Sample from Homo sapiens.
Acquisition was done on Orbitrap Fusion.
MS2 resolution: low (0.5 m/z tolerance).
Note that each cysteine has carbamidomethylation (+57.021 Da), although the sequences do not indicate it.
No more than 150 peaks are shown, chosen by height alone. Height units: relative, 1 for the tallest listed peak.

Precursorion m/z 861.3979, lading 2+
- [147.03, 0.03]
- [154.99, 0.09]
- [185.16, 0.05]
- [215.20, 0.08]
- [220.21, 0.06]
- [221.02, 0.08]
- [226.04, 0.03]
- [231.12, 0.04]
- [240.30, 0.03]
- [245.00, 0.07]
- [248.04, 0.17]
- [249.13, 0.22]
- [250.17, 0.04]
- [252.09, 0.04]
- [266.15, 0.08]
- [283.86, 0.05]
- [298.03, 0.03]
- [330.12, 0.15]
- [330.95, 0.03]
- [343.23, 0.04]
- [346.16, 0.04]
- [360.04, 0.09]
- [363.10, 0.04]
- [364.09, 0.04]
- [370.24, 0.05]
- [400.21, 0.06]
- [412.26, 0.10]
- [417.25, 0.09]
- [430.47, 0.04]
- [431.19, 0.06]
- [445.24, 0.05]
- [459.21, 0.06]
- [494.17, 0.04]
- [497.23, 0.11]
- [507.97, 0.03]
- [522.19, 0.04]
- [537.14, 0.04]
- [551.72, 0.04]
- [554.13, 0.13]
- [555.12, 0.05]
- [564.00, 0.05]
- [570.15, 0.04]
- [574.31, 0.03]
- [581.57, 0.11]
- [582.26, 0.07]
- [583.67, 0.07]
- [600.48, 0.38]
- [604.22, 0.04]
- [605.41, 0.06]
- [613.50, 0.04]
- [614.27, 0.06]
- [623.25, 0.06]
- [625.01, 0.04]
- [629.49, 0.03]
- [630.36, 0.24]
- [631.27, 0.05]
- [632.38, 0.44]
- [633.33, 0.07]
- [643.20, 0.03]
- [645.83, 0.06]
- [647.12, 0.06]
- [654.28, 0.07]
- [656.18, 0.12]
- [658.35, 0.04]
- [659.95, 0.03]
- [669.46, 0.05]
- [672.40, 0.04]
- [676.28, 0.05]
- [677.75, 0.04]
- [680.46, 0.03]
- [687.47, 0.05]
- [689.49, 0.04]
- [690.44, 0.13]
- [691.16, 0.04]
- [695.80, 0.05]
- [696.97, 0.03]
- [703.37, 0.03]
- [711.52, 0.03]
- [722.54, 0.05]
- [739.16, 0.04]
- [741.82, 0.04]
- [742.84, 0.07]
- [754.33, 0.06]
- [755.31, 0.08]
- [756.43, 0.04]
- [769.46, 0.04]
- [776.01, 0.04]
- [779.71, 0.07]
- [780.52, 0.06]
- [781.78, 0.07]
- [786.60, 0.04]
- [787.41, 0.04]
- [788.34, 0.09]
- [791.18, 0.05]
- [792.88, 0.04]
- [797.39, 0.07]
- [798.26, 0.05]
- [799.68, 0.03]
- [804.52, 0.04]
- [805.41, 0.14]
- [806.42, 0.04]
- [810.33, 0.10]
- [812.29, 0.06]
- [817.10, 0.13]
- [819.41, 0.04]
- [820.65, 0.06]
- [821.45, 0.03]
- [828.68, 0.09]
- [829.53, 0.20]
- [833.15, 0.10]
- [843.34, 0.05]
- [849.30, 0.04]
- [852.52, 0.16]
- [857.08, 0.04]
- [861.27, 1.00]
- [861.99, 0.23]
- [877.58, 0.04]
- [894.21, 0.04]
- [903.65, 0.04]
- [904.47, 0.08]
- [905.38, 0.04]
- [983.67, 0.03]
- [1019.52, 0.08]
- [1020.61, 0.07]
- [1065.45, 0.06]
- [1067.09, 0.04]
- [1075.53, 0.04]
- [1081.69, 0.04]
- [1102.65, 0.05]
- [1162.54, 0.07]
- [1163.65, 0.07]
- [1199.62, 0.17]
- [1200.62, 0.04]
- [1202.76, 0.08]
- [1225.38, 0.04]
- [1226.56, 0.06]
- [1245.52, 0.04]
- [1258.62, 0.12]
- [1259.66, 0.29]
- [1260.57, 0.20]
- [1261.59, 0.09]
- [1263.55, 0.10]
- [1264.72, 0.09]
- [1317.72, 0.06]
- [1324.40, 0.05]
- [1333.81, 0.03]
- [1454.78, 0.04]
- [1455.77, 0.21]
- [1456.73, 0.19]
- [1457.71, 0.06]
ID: VDDEPM(ox)DVDK(+8)GPGSTK(+8)
Match probability: 0.99
Modifications: oxidation on M6, a heavy SILAC label on K10 and a heavy SILAC label on K16
Elemental formula: C57[13C]12H112N14[15N]4O30S
Species: Homo sapiens
Order not fixed by the main ion series: V1-D2, P5-M6, S14-T15
Assigned peaks: y12++ = 632.38 | precursor-H2O++ = 852.52 | b3 = 330.12 | y8 = 805.41 | y6 = 554.13 | y7 = 690.44 | y5 = 497.23 | y12 = 1263.55 | y12 isotope = 1264.72 | y1 = 154.99 | y9 = 904.47 | b2 = 215.20 | y10 = 1019.52 | a4 = 431.19 | b4 = 459.21 | y14++ = 754.33 | y4 = 400.21 | y6 isotope = 555.12 | y8-H2O = 787.41 | y3 = 343.23 | y8 isotope = 806.42 | y9 isotope = 905.38 | y7-H2O = 672.40 | b6 = 703.37